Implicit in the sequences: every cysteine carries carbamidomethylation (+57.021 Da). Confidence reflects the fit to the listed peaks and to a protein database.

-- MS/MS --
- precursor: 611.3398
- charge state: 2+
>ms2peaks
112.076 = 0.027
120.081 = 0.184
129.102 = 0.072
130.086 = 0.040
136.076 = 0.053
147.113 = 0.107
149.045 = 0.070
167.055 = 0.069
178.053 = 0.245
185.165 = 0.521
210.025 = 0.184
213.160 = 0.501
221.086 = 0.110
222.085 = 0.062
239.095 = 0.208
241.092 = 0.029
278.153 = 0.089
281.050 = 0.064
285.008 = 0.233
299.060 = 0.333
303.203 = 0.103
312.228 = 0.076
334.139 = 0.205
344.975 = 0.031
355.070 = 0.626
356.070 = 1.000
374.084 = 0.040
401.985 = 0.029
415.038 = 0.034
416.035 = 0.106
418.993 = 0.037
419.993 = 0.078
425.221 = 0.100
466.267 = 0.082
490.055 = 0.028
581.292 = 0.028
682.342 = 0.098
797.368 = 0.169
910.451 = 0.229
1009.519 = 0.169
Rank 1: VLVLDTDYK(fo)K (prob. 0.90)
PTMs: formylation on K9
Formula: C56H92N12O18
Calculated mass: 1220.6653 Da
Mass error: -0.2 ppm
Share of listed intensity explained: 35%
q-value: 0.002
Source protein: Beta-lactoglobulin (LGB, P02754)
Position in protein: 108-117
Protein's organism: Bos taurus
Neutral mass: 1220.665 Da
What each peak is:
ion	m/z
y1	147.113
y2	303.203
y3	466.267
y4	581.292
y5	682.342
y6	797.368
y7	910.451
y8	1009.519
b2	213.160
b3	312.228
y1-H2O	129.102
y1-NH3	130.086
a2	185.165
imm. Y	136.076

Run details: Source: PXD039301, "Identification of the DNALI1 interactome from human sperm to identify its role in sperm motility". Taxon: Homo sapiens. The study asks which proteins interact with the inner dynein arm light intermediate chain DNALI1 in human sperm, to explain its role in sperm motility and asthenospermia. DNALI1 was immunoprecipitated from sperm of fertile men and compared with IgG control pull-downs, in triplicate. Experimental condition: material: sperm; treatment: anti-DNALI1 immunoprecipitation; extract: immunoprecipitate, in-gel digest. Peptides were produced with trypsin as the protease. Note that the instrument was Orbitrap Fusion. The peak lists were processed by MaxQuant, which moves fragments of known charge to their 1+ m/z.